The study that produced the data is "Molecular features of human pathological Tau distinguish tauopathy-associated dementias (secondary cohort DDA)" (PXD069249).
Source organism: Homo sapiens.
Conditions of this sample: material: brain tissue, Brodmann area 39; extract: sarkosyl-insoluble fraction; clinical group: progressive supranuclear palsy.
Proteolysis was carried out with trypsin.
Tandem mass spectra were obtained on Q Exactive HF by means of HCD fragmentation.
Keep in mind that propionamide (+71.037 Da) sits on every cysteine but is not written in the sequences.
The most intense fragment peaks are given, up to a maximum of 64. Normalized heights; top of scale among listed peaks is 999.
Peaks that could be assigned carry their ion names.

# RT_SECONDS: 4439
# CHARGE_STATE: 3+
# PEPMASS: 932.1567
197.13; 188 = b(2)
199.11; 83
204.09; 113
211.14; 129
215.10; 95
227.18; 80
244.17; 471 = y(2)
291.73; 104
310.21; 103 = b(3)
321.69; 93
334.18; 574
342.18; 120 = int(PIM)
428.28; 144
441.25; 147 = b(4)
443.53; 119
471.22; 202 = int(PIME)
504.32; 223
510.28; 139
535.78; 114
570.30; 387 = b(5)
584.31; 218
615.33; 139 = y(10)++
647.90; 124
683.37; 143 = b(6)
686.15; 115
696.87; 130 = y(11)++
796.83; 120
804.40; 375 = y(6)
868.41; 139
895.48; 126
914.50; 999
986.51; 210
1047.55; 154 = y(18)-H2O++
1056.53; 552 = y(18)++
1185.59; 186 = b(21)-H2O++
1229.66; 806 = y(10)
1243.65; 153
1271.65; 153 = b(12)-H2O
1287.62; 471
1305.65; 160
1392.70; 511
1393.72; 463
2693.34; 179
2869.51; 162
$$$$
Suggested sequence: VPIMELPTYTGSIYPTVKPYHYPK
Estimated confidence: 90%
Mods: none
Formula: C134H200N28O35S
Calculated monoisotopic mass: 2793.4452 Da
Error: +1.1 ppm
Bond coverage: 9 of 23
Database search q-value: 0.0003
Source protein: A-type potassium channel modulatory protein DPP6 (DPP6, P42658)
Position in protein: 323-346
Organism: Homo sapiens
Observed mass: 2793.448 Da